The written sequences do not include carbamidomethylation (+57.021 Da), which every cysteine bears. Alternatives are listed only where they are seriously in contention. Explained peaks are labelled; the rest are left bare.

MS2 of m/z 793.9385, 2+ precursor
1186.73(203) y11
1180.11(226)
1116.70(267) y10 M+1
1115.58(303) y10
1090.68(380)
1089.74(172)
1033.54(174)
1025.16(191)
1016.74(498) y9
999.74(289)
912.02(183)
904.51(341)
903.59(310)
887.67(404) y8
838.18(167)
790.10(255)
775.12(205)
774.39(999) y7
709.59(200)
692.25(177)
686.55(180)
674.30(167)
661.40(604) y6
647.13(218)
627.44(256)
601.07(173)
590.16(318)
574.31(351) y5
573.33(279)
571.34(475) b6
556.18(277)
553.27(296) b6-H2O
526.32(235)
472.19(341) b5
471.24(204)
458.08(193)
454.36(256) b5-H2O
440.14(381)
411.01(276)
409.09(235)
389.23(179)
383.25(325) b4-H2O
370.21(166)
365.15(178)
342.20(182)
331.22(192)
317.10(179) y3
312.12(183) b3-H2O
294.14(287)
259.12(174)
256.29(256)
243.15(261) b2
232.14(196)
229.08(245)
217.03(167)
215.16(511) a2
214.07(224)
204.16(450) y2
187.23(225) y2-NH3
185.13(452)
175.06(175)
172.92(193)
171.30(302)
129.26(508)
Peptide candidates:
#1 ELSAAVEILSQELKG [confident]
Molecular formula: C69H119N17O25 | Backbone bonds with an ion: 10 of 14 | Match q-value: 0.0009

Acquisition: Organism of origin: Methylorubrum extorquens PA1. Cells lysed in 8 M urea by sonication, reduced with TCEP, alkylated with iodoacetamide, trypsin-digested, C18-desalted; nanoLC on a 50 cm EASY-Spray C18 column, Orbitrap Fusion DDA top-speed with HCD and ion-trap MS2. Sample conditions: strain: PA1; material: bacterial cells. Digestion enzyme: trypsin. Run on Orbitrap Fusion, fragmented with HCD. Fragment masses are of low resolution, good to about 0.5 m/z.